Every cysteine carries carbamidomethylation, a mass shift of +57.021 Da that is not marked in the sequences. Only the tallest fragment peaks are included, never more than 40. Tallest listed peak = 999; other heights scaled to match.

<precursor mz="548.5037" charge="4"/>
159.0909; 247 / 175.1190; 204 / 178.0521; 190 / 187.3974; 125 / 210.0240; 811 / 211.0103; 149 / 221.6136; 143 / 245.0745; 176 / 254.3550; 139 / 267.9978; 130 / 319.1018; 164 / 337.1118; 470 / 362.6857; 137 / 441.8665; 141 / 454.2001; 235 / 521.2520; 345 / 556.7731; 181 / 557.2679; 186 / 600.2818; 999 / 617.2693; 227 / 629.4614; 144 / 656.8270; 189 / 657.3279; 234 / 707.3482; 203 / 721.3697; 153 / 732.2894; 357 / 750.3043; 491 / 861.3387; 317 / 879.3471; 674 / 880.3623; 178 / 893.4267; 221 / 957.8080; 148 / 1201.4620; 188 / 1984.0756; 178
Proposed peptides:
1. EARDYDELSAMWTERYR, 90%
PTMs: none; Precursor mass error: +2.6 ppm; Explained intensity: 60%; Bonds covered: 7 of 16; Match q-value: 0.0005; Stretches of unproven order: E1-D6, M11-W12, T13-Y16
Assigned peaks: {"y9++": 600.2818, "b7": 879.3471, "b6": 750.3043, "b6-H2O": 732.2894, "y7++": 521.2520, "b7-H2O": 861.3387, "immonium W": 159.0909, "b4-H2O": 454.2001, "y10++ isotope": 657.3279, "b5-H2O": 617.2693, "y6-NH3": 893.4267, "y1": 175.1190, "y5-NH3": 707.3482, "y10++": 656.8270, "y8++": 556.7731, "DE internal": 245.0745, "y5++": 362.6857}

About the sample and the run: Species listed for the study: Leishmania tarentolae and Trypanosoma cruzi cruzi. Digested with trypsin. The instrument in this experiment was Q Exactive.